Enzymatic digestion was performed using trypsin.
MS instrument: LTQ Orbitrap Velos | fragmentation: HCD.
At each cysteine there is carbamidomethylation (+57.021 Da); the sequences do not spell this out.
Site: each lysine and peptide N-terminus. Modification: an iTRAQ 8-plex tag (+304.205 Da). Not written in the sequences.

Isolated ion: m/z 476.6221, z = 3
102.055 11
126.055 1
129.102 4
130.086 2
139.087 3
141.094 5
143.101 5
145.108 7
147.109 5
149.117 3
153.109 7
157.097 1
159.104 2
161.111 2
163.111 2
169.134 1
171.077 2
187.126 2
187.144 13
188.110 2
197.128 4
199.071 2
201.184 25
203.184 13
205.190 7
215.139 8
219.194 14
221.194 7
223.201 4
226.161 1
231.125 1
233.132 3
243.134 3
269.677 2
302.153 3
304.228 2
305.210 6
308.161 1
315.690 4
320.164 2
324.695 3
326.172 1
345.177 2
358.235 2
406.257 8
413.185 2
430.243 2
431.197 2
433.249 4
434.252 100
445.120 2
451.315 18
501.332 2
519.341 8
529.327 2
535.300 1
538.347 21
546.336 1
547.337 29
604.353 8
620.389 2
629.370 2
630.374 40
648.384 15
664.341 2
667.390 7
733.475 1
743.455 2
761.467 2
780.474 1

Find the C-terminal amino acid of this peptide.
Lysine (K)

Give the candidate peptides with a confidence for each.
EITLESK - 0.99

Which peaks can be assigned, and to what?
immonium E at 102.055, internal IT-CO at 187.144, internal IT-H2O at 197.128, internal IT at 215.139, y1++ at 226.161, internal LE at 243.134, y2++ at 269.677, intact tag at 305.210, a1 at 406.257, b1 at 434.252, y1 at 451.315, a2 at 519.341, b2-H2O at 529.327, y2 at 538.347, b2 at 547.337, a3 at 620.389, b3-H2O at 630.374, b3 at 648.384, y3 at 667.390, a4 at 733.475, b4-H2O at 743.455, b4 at 761.467, y4 at 780.474

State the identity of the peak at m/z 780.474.
It is y4 at m/z 780.474: the last 4 residues (LESK), charge 1+.

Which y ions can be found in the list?
y1, y2, y3 and y4.

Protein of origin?
Ubiquitin-like-conjugating enzyme ATG3 (Atg3, Q6AZ50, Rattus norvegicus), residues 125 to 131.

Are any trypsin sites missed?
Zero missed sites.